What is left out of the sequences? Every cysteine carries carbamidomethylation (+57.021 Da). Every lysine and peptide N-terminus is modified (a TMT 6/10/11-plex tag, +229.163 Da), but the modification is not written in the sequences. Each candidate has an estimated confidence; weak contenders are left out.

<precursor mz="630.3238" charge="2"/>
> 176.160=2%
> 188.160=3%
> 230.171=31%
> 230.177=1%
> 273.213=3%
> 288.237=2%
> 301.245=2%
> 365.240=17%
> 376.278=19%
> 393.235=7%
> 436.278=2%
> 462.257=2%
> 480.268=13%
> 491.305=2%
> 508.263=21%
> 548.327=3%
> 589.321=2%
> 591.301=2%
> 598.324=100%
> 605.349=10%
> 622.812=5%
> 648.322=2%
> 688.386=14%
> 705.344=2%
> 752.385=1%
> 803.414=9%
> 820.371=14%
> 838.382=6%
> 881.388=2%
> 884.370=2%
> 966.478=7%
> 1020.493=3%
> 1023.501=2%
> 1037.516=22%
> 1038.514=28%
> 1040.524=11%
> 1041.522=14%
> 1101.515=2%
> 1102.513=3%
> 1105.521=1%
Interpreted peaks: 376.278 (y1), 491.305 (y2), 548.327 (y3), 605.349 (y4), 752.385 (y5), 393.235 (b1), 508.263 (b2), 884.370 (b6), 688.386 (y5-CH4SO), 803.414 (y6-CH4SO), 591.301 (b3-CH4SO), 648.322 (b4-CH4SO), 705.344 (b5-CH4SO), 820.371 (b6-CH4SO), 365.240 (a1), 480.268 (a2), 598.324 (p-CH4SO^2), 230.171 (intact tag)
Suggested sequence: YDM(ox)GGDK [confident, 99%]
PTMs: oxidation on M3
Formula: C48[13C]8H88N10[15N]2O18S
Intensity explained: 68%
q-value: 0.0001
Protein match: IMP dehydrogenase (Dhaf_3214, B8G1I1)
Residues: 419-425

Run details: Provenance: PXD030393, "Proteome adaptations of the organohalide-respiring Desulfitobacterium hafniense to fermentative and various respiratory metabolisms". The origin of the sample is Desulfitobacterium hafniense DCB-2. Recorded for this sample: strain: DCB-2; material: cells; extract: OFF-Gel peptide fraction; fraction: 01. Proteins were cut into peptides with trypsin. Run on Orbitrap Fusion Lumos, fragmented with HCD.